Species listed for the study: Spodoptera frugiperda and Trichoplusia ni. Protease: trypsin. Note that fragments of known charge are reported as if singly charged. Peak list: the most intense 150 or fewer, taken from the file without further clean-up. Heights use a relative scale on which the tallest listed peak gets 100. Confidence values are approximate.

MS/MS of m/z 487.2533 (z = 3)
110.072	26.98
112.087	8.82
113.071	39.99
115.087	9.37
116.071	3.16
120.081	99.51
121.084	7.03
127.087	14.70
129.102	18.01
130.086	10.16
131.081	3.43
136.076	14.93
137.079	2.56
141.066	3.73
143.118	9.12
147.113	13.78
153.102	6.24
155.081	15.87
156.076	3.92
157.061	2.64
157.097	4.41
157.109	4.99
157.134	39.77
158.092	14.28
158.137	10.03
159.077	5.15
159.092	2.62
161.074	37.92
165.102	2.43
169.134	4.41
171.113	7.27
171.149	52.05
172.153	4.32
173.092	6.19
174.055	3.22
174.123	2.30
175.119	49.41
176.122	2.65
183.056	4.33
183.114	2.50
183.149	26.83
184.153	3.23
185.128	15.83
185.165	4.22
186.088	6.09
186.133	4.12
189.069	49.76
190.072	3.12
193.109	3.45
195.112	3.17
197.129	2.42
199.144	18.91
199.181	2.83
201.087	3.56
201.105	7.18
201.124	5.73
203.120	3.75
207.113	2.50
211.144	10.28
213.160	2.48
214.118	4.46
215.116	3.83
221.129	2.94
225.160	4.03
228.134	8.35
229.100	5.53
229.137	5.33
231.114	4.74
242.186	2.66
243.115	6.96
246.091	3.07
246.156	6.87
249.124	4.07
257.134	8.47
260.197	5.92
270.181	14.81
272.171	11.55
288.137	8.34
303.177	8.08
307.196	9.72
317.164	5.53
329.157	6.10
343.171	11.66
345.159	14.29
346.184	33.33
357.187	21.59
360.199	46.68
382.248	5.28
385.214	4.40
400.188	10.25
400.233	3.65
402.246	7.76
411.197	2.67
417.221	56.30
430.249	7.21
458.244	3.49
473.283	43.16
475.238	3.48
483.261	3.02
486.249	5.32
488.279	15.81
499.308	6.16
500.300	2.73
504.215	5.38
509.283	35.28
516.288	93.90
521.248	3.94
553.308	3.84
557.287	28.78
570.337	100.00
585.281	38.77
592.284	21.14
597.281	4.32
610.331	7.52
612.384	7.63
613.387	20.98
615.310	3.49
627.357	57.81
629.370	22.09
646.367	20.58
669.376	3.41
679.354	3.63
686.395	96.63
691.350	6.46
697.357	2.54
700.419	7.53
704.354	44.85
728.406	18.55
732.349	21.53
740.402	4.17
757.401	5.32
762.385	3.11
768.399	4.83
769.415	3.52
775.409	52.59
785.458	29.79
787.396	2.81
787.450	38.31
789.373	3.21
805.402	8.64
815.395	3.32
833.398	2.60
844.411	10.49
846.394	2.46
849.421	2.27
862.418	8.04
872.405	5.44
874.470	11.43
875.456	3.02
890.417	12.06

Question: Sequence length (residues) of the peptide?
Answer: The peptide has 13 residues.

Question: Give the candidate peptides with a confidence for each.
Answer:
  AERPMFTGPINAR | secure, 99%

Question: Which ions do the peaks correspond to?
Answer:
| m/z | ion |
|---|---|
| 112.087 | imm R-17 |
| 120.081 | imm F |
| 121.084 | imm F isotope |
| 157.109 | y1-18 |
| 158.092 | y1-17 |
| 173.092 | a2 |
| 175.119 | y1 |
| 176.122 | y1 isotope |
| 201.087 | b2 |
| 246.156 | y2 |
| 343.171 | y3-17 |
| 357.187 | b3 |
| 360.199 | y3 |
| 473.283 | y4 |
| 553.308 | y5-17 |
| 557.287 | a5 |
| 570.337 | y5 |
| 585.281 | b5 |
| 610.331 | y6-17 |
| 627.357 | y6 |
| 704.354 | a6 |
| 728.406 | y7 |
| 732.349 | b6 |
| 805.402 | a7 |
| 833.398 | b7 |
| 862.418 | a8 |
| 872.405 | b8-18 |
| 890.417 | b8 |

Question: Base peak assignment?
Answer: At m/z 570.337 the ion is y5, which denotes the last 5 residues (PINAR), charge 1+.

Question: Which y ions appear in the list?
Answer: y1, y2, y3, y4, y5, y6 and y7.

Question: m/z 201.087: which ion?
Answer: The ion observed at m/z 201.087 is b2. It represents the first 2 residues (AE), charge 1+.